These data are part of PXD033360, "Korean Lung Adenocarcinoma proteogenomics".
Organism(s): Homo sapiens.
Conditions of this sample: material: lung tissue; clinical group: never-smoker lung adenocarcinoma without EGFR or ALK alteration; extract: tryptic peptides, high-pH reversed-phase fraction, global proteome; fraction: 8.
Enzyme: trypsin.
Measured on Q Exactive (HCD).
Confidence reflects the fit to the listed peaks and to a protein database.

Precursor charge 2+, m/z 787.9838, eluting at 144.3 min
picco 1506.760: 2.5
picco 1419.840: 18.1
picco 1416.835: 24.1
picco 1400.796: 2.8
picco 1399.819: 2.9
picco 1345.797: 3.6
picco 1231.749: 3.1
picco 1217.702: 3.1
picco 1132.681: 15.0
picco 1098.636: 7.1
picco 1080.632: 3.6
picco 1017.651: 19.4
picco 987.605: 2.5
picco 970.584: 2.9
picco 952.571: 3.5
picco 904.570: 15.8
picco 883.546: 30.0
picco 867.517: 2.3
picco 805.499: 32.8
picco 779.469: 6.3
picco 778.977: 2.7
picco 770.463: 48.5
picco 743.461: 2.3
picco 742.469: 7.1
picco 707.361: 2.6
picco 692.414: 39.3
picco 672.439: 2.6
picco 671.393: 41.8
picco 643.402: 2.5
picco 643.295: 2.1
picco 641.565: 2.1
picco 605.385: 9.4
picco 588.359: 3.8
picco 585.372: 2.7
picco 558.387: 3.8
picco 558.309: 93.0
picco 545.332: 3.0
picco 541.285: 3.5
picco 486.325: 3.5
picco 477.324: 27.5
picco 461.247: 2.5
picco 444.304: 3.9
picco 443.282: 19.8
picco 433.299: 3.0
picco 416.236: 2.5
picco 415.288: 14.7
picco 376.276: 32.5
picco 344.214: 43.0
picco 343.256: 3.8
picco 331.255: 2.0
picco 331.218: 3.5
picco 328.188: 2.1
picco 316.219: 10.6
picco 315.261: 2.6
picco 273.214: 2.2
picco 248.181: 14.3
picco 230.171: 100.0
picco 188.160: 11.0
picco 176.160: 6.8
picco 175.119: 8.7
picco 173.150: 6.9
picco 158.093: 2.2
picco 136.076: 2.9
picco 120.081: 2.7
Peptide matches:
1) (+229.16)-NVDLVLSQTK(+229.16) (very likely, 90%)
Mods: a TMT 6/10/11-plex tag on the N-terminus and a TMT 6/10/11-plex tag on K10
Error: +5.4 ppm
Share of listed intensity explained: 79%
Bonds covered: 9 of 9
Protein: Laminin subunit beta-3 (LAMB3, Q13751)
Organism: Homo sapiens
Termini: one end was not made by the enzyme
Explained peaks: cleaved tag (230.171), a(1) (316.219), internal VDL (328.188), b(1) (344.214), y(1) (376.276), a(2) (415.288), b(2) (443.282), y(2) (477.324), b(3)-NH3 (541.285), b(3) (558.309), y(3)-NH3 (588.359), y(3) (605.385), a(4) (643.402), b(4) (671.393), y(4) (692.414), a(5) (742.469), b(5) (770.463), p-H2O 2+ (778.977), p-NH3 2+ (779.469), y(5) (805.499), b(6) (883.546), y(6) (904.570), b(7)-H2O (952.571), b(7) (970.584), y(7) (1017.651), b(8)-H2O (1080.632), b(8) (1098.636), y(8) (1132.681), y(9) (1231.749)